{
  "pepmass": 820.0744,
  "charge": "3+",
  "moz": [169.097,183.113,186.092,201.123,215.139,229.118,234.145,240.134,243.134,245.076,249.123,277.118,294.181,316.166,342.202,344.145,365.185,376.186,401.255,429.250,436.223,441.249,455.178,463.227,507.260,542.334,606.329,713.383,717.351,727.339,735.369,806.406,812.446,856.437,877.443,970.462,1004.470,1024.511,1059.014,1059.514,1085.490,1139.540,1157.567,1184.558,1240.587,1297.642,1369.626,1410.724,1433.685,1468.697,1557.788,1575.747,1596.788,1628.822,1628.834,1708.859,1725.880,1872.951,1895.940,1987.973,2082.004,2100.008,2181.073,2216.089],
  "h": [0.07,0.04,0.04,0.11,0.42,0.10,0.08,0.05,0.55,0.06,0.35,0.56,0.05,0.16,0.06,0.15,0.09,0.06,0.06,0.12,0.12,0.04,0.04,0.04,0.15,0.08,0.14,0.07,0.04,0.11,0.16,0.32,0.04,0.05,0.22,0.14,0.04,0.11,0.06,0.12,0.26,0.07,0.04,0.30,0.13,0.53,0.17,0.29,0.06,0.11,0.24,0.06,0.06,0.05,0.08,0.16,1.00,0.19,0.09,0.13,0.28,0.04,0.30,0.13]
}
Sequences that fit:
1. IEVEDFPAFILVDDKGNDFFK | very high, 99%
PTMs: none | Molecular formula: C116H168N24O35 | Calculated mass: 2457.2104 Da | Precursor error: -3.7 ppm | Bond coverage: 15 of 20 | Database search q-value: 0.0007 | Observed mass: 2457.201 Da | Residues whose order the peaks leave open: I1-E2, D14-K15, G16-D18, F20-K21
Identified fragments: 169.097 -> int. PA, 201.123 -> int. EV-CO, 215.139 -> a2, 229.118 -> int. EV, 243.134 -> b2, 245.076 -> int. ED, 294.181 -> y2, 316.166 -> int. FPA, 342.202 -> b3, 344.145 -> int. VED, 429.250 -> int. PAFI, 441.249 -> y3, 542.334 -> int. PAFIL, 727.339 -> y6, 806.406 -> y14-NH3^2+, 970.462 -> y8, 1059.014 -> y18^2+, 1059.514 -> y18^2+ 13C, 1085.490 -> y9, 1184.558 -> y10, 1297.642 -> y11, 1410.724 -> y12, 1557.788 -> y13, 1628.834 -> y14, 1708.859 -> y15-NH3, 1725.880 -> y15, 1872.951 -> y16, 1987.973 -> y17, 2100.008 -> y18-NH3, 2216.089 -> y19
Probable co-eluting peptide: FEVGEGIEKVETDFAAEVAAMSK/3 at m/z 819.73, with 234.145 -> y2, 277.118 -> b2, 365.185 -> y3, 376.186 -> b3, 436.223 -> y4, 507.260 -> y5, 606.329 -> y6, 735.369 -> y7, 877.443 -> y9, 1024.511 -> y10, 1139.540 -> y11, 1240.587 -> y12, 1369.626 -> y13, 1433.685 -> b13, 1468.697 -> y14, 1596.788 -> y15, 1895.940 -> y18, 2082.004 -> y20, 2181.073 -> y21

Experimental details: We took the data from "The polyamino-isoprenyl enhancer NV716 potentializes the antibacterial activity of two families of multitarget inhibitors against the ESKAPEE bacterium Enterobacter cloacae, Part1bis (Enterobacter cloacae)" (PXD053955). Taxon: Enterobacter cloacae. Recorded for this sample: strain: ATCC 23355; material: cell lysate; extract: streptavidin enrichment of click-labelled proteins. Digestion enzyme: trypsin. The data come from Q Exactive Plus. Peaks come from MaxQuant's processed lists, in which most multiply charged fragments are given as 1+.